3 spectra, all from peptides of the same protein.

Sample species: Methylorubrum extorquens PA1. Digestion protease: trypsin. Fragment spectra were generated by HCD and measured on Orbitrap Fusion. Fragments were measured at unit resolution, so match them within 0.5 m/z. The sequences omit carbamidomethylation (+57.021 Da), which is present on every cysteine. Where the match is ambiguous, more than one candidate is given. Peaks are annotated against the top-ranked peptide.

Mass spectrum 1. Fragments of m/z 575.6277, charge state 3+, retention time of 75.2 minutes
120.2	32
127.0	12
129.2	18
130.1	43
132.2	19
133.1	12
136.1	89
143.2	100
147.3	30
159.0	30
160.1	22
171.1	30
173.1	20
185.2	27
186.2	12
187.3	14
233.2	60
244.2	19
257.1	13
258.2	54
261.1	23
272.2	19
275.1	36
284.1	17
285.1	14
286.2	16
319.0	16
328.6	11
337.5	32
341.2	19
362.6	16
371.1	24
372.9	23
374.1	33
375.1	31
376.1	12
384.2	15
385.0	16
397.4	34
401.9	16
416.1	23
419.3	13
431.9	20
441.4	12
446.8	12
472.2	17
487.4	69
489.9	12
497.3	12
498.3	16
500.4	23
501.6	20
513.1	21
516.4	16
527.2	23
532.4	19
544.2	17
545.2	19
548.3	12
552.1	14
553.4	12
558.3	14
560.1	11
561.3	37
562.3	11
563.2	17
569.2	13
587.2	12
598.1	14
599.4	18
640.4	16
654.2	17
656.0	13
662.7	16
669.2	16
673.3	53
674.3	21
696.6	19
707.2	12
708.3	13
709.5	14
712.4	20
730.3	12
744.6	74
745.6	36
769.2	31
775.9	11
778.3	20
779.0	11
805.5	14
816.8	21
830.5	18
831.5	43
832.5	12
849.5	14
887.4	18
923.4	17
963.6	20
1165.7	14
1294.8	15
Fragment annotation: 147.3 y1 +K | 275.1 y2 +Q | 374.1 y3 +V | 487.4 y4 +L | 673.3 y5 +W | 337.5 y5++ | 744.6 y6 +A | 372.9 y6++ | 831.5 y7 +S | 1165.7 y10 +GNY | 1294.8 y11 +E | 171.1 b2 +GI | 143.2 a2 | 136.1 imm. Y | 159.0 imm. W | 674.3 y5 isotope | 745.6 y6 isotope | 832.5 y7 isotope
Putative peptide: GIPYEGNYSAWLVQK
Conf.: near certain
Alternative assignments: none

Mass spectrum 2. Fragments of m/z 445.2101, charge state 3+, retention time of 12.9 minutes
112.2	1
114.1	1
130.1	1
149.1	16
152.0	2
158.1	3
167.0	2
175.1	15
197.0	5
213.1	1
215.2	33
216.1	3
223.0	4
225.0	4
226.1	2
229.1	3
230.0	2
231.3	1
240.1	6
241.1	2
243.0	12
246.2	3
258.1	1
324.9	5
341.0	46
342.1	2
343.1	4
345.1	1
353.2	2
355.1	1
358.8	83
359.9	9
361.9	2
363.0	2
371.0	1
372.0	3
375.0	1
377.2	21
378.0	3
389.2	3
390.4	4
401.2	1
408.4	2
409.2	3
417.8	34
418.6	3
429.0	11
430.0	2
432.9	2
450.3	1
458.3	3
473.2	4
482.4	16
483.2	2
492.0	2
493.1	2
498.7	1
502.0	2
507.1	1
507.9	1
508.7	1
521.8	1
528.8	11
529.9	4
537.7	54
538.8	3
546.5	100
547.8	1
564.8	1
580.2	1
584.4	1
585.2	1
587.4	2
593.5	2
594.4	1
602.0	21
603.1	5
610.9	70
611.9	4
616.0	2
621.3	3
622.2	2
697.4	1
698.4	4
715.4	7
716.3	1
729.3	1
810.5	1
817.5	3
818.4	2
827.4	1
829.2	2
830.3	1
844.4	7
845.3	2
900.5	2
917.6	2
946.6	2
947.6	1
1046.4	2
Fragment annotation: 175.1 y1 +R | 246.2 y2 +A | 377.2 y3 +M | 621.3 y5 +ED | 389.2 y6++ +R | 417.8 y7++ +G | 482.4 y8++ +E | 546.5 y9++ +Q | 610.9 y10++ +E | 243.0 b2 +LE | 158.1 y1-NH3 | 229.1 y2-NH3 | 602.0 y10-H2O++ | 225.0 b2-H2O | 215.2 a2 | 343.1 a3 | 378.0 y3 isotope
Putative peptide: LEQEGREDMAR
Conf.: near certain
Alternative assignments: none

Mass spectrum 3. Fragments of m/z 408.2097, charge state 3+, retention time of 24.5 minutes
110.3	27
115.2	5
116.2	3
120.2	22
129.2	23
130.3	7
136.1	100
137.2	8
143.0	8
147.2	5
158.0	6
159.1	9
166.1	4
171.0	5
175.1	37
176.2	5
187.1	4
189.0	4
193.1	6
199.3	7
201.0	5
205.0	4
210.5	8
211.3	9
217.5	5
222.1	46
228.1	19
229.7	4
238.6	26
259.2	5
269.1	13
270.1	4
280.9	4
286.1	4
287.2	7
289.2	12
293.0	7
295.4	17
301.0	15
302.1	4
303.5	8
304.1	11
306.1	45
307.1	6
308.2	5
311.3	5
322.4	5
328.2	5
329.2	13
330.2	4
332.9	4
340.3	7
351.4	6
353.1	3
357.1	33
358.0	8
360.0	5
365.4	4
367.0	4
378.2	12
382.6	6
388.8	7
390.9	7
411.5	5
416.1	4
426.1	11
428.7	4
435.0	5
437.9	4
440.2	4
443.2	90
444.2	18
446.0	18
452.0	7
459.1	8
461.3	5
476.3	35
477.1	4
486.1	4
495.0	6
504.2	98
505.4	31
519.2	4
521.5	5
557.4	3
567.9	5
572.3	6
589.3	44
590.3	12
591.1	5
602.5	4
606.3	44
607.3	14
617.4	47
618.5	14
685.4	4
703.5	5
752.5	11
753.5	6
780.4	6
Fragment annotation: 175.1 y1 +R | 306.1 y2 +M | 443.2 y3 +H | 222.1 y3++ | 606.3 y4 +Y | 304.1 y4++ | 228.1 b2 +AR | 357.1 b3 +E | 504.2 b4 +F | 617.4 b5 +I | 780.4 b6 +Y | 426.1 y3-NH3 | 329.2 a3 | 120.2 imm. F | 136.1 imm. Y | 358.0 b3 isotope | 444.2 y3 isotope | 607.3 y4 isotope | 618.5 b5 isotope
Putative peptide: AREFIYHMR
Conf.: near certain
Alternative assignments: none

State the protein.
Energy-dependent translational throttle protein EttA (ettA, A0A1S1P0Y7).

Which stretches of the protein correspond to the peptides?
AREFIYHMR (2-10), GIPYEGNYSAWLVQK (232-246), LEQEGREDMAR (250-260).

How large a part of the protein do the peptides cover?
Of 550 residues, they cover 35 (6%).